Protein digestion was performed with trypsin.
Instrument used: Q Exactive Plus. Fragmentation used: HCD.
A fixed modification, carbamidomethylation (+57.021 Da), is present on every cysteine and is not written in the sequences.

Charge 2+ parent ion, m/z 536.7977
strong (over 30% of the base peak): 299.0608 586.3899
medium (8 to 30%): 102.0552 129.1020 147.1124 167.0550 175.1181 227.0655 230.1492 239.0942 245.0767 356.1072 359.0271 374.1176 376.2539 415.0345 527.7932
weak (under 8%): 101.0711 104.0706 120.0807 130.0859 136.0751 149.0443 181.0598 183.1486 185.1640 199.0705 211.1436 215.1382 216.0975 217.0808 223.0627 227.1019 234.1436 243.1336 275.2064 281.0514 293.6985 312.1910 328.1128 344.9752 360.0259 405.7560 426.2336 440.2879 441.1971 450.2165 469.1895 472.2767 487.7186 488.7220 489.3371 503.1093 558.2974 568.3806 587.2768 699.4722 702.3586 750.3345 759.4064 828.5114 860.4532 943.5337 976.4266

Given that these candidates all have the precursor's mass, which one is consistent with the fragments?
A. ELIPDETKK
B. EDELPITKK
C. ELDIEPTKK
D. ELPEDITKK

Answer: B
b and y ions matched in the spectrum: 6 for A, 12 for B, 6 for C and 7 for D.

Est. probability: 99%
Explained peaks:
147.1124 → y1
275.2064 → y2
376.2539 → y3
489.3371 → y4
586.3899 → y5
293.6985 → y5++
699.4722 → y6
828.5114 → y7
943.5337 → y8
472.2767 → y8++
245.0767 → b2
374.1176 → b3
129.1020 → y1-H2O
130.0859 → y1-NH3
568.3806 → y5-H2O
405.7560 → y7-H2O++
227.0655 → b2-H2O
356.1072 → b3-H2O
469.1895 → b4-H2O
102.0552 → a1
217.0808 → a2
527.7932 → p-H2O++
312.1910 → int PIT
440.2879 → int PITK